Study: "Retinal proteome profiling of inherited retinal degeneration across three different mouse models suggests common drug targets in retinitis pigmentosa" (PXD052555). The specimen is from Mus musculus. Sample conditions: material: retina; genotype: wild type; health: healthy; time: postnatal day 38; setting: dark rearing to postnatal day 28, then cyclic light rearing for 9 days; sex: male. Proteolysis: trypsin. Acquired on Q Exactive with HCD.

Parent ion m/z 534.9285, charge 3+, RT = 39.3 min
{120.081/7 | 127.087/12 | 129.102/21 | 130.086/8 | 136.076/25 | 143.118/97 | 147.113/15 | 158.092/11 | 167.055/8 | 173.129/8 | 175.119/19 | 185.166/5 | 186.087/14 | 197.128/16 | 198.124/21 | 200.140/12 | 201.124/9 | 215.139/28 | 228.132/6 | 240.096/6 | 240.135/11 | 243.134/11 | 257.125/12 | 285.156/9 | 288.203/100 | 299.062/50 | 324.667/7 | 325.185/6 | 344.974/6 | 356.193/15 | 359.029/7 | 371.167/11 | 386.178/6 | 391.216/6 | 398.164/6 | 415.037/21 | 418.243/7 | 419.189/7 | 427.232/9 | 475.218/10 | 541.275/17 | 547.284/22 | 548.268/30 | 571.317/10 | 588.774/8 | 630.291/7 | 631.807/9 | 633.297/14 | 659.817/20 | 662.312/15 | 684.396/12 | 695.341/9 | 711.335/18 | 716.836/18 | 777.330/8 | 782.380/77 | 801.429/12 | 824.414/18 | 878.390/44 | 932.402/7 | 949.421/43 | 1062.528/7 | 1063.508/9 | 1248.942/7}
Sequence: [Carbamidomethyl]-INAANIATDDERDK
Probability correct: 0.90
Modified residues: carbamidomethylation on the N-terminus; Molecular formula: C64H107N21O27; Theoretical neutral mass: 1601.7645 Da; Error: -0.5 ppm; Share of listed intensity explained: 37%; Organism: Mus musculus
Assigned peaks: 147.113: y1, 418.243: y3, 547.284: y4, 662.312: y5, 777.330: y6, 878.390: y7, 949.421: y8, 475.218: y8^2+, 588.774: y10^2+, 659.817: y12^2+, 716.836: y13^2+, 285.156: b2, 356.193: b3, 427.232: b4, 541.275: b5, 129.102: y1-H2O, 130.086: y1-NH3, 932.402: y8-NH3, 143.118: a1, 257.125: NAA internal, 371.167: NAAN internal